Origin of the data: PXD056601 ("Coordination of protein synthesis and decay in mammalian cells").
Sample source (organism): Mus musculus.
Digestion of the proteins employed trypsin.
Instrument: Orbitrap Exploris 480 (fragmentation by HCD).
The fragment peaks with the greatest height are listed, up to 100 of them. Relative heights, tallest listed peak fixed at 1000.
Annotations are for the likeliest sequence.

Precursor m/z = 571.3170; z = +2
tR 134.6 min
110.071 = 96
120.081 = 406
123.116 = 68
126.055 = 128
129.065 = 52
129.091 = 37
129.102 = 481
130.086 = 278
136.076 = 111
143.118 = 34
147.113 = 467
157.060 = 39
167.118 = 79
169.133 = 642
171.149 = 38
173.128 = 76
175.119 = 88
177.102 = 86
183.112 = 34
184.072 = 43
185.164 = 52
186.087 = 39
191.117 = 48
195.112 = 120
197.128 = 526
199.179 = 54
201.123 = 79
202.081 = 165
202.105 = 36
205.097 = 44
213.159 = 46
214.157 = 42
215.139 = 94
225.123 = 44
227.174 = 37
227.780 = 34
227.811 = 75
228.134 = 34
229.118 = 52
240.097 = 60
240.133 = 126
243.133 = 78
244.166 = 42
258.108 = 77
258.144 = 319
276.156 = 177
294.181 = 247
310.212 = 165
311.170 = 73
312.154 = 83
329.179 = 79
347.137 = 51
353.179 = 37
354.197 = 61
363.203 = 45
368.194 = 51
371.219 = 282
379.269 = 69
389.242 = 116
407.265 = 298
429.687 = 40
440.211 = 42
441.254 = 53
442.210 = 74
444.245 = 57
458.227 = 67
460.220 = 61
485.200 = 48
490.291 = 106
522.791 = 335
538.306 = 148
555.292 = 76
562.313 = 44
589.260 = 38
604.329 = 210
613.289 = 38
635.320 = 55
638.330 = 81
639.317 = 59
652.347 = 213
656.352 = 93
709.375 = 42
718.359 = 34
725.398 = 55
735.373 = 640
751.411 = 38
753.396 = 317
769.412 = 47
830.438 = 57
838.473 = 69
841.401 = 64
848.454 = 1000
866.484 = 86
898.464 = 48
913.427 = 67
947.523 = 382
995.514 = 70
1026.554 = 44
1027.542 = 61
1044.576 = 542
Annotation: {"147.113": "y1 +K", "276.156": "y2 +E", "389.242": "y3 +L", "490.291": "y4 +T", "604.329": "y5 +N", "735.373": "y6 +M", "368.194": "y6^2", "848.454": "y7 +I", "947.523": "y8 +V", "1044.576": "y9 +P", "522.791": "y9^2", "195.112": "b2 +PP", "294.181": "b3 +V", "407.265": "b4 +I", "538.306": "b5 +M", "652.347": "b6 +N", "753.396": "b7 +T", "866.484": "b8 +L", "995.514": "b9 +E", "129.102": "y1-H2O", "130.086": "y1-NH3", "258.144": "y2-H2O", "830.438": "y7-H2O", "1026.554": "y9-H2O", "1027.542": "y9-NH3", "177.102": "b2-H2O", "635.320": "b6-NH3", "167.118": "a2", "379.269": "a4", "725.398": "a7", "562.313": "parent-H2O^2", "169.133": "internal-PV-CO", "185.164": "internal-VI-CO", "197.128": "internal-PV", "213.159": "internal-VI", "215.139": "internal-TL", "225.123": "internal-LE-H2O", "243.133": "internal-LE", "310.212": "internal-PVI", "311.170": "internal-NTL-H2O", "329.179": "internal-NTL", "347.137": "internal-MNT", "441.254": "internal-PVIM", "458.227": "internal-NTLE", "460.220": "internal-IMNT", "555.292": "internal-PVIMN"}
Possible identities:
* PPVIMNTLEK - confident
Formula: C51H88N12O15S
Precursor mass error: -1.6 ppm
Intensity explained: 71%
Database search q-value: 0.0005
Protein: Sideroflexin-3 (Sfxn3, Q91V61)
Residues: 243-252
Species: Mus musculus
Precursor neutral mass: 1140.619 Da
Order taken from the database: none